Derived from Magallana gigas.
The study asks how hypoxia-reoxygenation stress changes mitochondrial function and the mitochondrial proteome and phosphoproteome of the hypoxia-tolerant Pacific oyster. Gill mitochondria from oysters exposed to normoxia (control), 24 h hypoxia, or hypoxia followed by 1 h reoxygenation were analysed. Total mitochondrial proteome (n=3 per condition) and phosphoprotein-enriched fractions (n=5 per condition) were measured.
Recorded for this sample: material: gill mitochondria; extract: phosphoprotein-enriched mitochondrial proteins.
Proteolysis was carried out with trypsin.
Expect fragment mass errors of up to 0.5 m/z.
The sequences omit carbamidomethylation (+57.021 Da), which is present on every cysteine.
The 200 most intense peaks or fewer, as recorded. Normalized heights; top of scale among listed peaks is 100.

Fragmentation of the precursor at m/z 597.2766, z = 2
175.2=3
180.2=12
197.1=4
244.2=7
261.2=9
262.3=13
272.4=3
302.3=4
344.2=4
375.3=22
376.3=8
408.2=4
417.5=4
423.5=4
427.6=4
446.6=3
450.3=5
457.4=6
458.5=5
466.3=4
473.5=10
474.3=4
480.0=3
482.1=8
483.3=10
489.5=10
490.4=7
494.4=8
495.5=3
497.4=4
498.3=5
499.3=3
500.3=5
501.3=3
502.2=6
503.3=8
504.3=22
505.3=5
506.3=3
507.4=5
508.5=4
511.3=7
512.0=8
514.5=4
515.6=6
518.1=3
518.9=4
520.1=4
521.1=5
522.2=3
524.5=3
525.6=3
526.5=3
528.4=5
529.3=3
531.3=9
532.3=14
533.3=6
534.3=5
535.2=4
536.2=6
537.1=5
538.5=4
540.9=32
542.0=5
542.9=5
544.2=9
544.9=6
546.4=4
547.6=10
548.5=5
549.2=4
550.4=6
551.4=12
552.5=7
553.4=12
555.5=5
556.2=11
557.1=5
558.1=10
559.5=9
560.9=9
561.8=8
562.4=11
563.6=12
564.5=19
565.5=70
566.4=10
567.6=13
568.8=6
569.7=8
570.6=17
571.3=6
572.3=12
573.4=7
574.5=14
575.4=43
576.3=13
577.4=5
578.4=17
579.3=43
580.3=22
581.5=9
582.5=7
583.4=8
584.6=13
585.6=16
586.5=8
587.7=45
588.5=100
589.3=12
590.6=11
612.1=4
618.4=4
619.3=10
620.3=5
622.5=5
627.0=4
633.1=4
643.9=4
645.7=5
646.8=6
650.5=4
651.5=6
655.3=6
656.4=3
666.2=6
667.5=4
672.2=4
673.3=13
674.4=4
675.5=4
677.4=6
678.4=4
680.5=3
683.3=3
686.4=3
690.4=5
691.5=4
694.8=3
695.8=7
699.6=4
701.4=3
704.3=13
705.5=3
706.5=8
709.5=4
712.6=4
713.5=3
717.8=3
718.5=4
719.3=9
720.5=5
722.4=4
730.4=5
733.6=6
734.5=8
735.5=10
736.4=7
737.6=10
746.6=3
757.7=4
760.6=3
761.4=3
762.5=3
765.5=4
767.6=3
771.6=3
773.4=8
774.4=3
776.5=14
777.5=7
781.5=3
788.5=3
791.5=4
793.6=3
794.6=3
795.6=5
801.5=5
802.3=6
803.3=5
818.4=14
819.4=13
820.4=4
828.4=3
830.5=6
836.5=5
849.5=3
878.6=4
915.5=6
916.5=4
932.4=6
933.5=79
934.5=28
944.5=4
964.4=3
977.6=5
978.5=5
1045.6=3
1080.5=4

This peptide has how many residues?
10 residues.

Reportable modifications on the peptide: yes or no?
Yes, it is modified: oxidation on M2.

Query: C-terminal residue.
Arginine, R.

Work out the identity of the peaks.
175.2 → y1
262.3 → y2
375.3 → y3
504.3 → y4
575.4 → y5
704.3 → y6
818.4 → y7
933.5 → y8
540.9 → y9++
261.2 → b2
619.3 → b5
690.4 → b6
932.4 → b8
686.4 → y6-H2O
673.3 → b6-NH3
802.3 → b7-NH3
588.5 → precursor-H2O++
505.3 → y4 M+1
576.3 → y5 M+1
620.3 → b5 M+1
674.4 → b6-NH3 M+1
705.5 → y6 M+1
934.5 → y8 M+1

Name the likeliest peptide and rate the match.
LM[Oxidation]DNEAELSR
ID confidence: 99%

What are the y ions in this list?
y1, y2, y3, y4, y5, y6, y7, y8 and y9.

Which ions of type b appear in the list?
b2, b5, b6 and b8.